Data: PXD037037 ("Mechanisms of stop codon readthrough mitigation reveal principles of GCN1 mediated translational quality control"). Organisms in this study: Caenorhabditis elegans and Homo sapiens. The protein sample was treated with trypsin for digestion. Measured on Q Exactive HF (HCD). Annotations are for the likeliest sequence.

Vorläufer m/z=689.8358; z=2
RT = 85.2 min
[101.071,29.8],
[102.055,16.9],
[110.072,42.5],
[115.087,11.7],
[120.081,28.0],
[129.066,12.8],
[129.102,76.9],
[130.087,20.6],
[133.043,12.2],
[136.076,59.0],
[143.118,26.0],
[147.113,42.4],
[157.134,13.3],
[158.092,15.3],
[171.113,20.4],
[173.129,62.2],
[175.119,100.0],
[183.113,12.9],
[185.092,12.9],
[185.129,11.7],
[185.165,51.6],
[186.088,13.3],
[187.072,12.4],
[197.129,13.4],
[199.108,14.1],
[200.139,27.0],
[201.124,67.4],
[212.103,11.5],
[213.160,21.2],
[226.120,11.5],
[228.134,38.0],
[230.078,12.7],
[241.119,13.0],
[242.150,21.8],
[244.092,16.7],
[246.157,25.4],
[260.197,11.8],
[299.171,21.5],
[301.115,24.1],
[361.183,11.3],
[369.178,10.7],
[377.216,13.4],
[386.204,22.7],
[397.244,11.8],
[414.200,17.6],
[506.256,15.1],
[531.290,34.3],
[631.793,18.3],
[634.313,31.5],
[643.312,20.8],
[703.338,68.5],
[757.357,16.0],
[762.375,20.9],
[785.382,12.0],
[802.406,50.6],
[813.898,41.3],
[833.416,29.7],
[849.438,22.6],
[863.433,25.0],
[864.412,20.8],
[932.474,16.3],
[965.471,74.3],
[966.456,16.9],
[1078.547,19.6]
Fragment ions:
- y1 +R, 175.119
- y4 +IQD, 531.290
- y6 +GD, 703.338
- y7 +V, 802.406
- y8 +Y, 965.471
- y9 +L, 1078.547
- b3 +GDA, 244.092
- b4 +G, 301.115
- b5 +L, 414.200
- y1-17, 158.092
- y7-17, 785.382
- a5, 386.204
- int(AGL), 242.150
- imm Q, 101.071
- imm Y, 136.076
Likeliest peptide: GDAGLYVGDIQDR
Confidence: confident
Modifications: none
Molecular formula: C58H91N17O22
Mass error: +3.3 ppm
Share of listed intensity explained: 33%
Bonds covered: 7 of 12
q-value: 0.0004
Neutral mass: 1377.657 Da